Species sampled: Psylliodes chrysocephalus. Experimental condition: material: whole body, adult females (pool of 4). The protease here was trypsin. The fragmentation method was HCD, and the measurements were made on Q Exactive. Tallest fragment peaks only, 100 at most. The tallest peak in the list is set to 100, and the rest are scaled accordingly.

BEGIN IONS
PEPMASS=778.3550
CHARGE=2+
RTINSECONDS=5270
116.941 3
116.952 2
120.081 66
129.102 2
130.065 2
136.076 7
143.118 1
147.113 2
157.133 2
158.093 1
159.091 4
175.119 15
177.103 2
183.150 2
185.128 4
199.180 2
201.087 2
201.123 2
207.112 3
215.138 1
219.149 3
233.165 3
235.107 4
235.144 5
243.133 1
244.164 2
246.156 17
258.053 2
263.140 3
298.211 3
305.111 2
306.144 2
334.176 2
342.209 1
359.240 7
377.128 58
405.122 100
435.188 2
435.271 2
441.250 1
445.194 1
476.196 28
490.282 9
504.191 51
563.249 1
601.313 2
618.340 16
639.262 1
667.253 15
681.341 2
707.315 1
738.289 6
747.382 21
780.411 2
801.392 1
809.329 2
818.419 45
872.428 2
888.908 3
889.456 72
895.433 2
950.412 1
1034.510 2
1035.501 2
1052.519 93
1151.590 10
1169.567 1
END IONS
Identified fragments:
120.081,immonium F
136.076,immonium Y
157.133,int LA-CO
158.093,y1-NH3
175.119,y1
185.128,int LA
201.087,int AE
207.112,int YA-CO
235.107,int YA
235.144,int VY-CO
246.156,y2
258.053,b3
263.140,int VY
306.144,int YAA
334.176,int VYA
359.240,y3
377.128,a4
405.122,b4
435.188,int YAAE
476.196,a5
490.282,y4
504.191,b5
601.313,y5-NH3
618.340,y5
639.262,a6
667.253,b6
738.289,b7
747.382,y6
801.392,y7-NH3
809.329,b8
818.419,y7
872.428,y8-NH3
889.456,y8
1034.510,y9-H2O
1035.501,y9-NH3
1052.519,y9
1151.590,y10
Rank 1: C(pyrocam)GGFVYAAEQMLAR - 70%